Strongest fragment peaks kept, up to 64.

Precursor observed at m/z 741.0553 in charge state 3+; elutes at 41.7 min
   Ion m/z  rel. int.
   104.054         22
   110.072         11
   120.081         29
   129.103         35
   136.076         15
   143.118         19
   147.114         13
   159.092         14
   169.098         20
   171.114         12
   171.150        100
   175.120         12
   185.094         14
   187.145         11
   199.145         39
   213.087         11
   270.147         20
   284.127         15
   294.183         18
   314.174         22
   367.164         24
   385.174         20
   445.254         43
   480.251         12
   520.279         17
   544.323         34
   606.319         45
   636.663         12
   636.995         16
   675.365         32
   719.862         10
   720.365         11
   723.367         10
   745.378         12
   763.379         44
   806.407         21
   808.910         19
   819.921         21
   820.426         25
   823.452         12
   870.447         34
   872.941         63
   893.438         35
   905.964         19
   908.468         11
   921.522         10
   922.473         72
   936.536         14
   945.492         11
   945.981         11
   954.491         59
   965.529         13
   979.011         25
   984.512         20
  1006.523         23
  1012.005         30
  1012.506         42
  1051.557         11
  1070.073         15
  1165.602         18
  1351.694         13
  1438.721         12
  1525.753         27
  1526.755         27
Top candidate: VVDPATISSWNDLFRPEFK
Estimated confidence: 99%
Other contenders: nothing close
Modifications: none | Monoisotopic mass: 2220.1215 Da | Precursor mass error: +10.1 ppm | Bond coverage: 14 of 18 | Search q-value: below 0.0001 | Organism: Nitratidesulfovibrio vulgaris | Precursor neutral mass: 2220.144 Da | Stretches of unproven order: A5-T6, F14-R15, P16-E17
Marked peaks:
* 171.150 = a2
* 954.491 = y16 2+
* 763.379 = y12 2+
* 1012.506 = y17 2+ isotope
* 199.145 = b2
* 129.103 = y1-H2O
* 1012.005 = y17 2+
* 120.081 = F immonium
* 1526.755 = y12 isotope
* 1525.753 = y12
* 820.426 = y13 2+ isotope
* 314.174 = b3
* 819.921 = y13 2+
* 169.098 = int. PA
* 385.174 = int. DPAT
* 270.147 = int. PAT
* 905.964 = y15 2+
* 1165.602 = y9
* 294.183 = y2
* 520.279 = y4
* 636.995 = y16 3+ isotope
* 284.127 = int. DPA
* 185.094 = int. DP-CO
* 936.536 = y7
* 159.092 = W immonium
* 1351.694 = y10
* 147.114 = y1
* 823.452 = y6
* 1438.721 = y11
* 636.663 = y16 3+
* 945.981 = y16-NH3 2+
* 720.365 = y11 2+ isotope
* 213.087 = int. DP
* 945.492 = y16-H2O 2+
* 1051.557 = y8
* 719.862 = y11 2+

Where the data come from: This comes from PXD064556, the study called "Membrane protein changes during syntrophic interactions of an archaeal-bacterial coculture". Organisms in this study: Nitratidesulfovibrio vulgaris str. Hildenborough and Methanococcus maripaludis S2. Sample details: material: whole cells; medium: CCMA medium, anaerobic, 37 °C; time: stationary phase. Digested with trypsin. Note that the data were acquired on Orbitrap Exploris 480 with HCD fragmentation.